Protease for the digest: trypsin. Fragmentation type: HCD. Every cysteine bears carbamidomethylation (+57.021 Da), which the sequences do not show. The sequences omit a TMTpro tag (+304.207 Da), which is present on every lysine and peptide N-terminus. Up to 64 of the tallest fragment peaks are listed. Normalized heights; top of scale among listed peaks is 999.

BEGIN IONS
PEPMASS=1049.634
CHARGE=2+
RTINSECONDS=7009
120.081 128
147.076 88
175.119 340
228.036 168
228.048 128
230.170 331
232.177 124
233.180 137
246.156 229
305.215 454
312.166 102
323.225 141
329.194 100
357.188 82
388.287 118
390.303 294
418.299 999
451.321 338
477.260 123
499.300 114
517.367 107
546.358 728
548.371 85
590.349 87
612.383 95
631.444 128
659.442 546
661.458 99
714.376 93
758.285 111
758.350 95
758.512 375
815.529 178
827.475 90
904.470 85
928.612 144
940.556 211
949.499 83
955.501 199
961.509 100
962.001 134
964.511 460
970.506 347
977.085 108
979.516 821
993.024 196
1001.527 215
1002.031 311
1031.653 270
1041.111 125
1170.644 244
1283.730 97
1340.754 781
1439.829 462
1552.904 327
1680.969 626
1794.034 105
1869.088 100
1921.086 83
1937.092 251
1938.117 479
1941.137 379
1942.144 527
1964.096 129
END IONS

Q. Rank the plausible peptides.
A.
- IQIVGLTELQSLAVGPR - 0.99

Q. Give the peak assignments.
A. y1 (175.119), y3 (329.194), y5 (499.300), y6 (612.383), y8 (827.475), y9 (940.556), y11 (1170.644), y12 (1283.730), y13 (1340.754), y14 (1439.829), y15 (1552.904), y16 (1680.969), b1 (418.299), b2 (546.358), b3 (659.442), b4 (758.512), b5 (815.529), b6 (928.612), y3-NH3 (312.166), a1 (390.303), a3 (631.444), p-NH3++ (1041.111), cleaved tag (305.215)

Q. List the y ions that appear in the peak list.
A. y1, y3, y5, y6, y8, y9, y11, y12, y13, y14, y15 and y16.